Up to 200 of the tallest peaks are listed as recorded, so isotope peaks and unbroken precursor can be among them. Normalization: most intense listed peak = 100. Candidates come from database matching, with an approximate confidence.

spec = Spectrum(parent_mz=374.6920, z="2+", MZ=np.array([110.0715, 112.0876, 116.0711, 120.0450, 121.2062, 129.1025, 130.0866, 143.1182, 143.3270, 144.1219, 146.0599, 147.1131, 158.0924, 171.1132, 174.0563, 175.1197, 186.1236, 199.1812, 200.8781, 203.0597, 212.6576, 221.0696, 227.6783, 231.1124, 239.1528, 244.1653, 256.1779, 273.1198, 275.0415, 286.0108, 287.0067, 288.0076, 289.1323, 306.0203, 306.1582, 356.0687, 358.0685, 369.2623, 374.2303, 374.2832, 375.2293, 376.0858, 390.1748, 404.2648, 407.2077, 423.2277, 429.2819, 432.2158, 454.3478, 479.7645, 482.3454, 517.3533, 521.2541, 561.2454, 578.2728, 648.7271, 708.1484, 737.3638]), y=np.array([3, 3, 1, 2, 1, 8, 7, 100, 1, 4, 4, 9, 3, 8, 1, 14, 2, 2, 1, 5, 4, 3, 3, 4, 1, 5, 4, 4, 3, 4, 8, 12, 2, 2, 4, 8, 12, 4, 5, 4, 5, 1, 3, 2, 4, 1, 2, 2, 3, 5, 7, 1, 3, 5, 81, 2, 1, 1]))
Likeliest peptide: GIGNTMR
Reliability: 0.99
Mods: none | Formula: C29H53N11O10S | Theoretical neutral mass: 747.3698 Da | Matched intensity: 58% | Bonds covered: 5 of 6 | Observed mass: 747.369 Da | Order not fixed by the main ion series: G1-I2
Ion assignments: a2 at 143.1182, y5 at 578.2728, y1 at 175.1197, b2 at 171.1132, y5-17 at 561.2454, y2 at 306.1582, internal GNT at 273.1198, a2 13C at 144.1219, y3 at 407.2077, y1-17 at 158.0924, y4 at 521.2541, imm. R-17 at 112.0876, y2-17 at 289.1323

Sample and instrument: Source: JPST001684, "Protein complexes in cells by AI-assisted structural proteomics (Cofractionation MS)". Sample: Bacillus subtilis subsp. subtilis str. 168. Sample details: strain: 168. Protease used: trypsin. Mass spectrometer used: Q Exactive.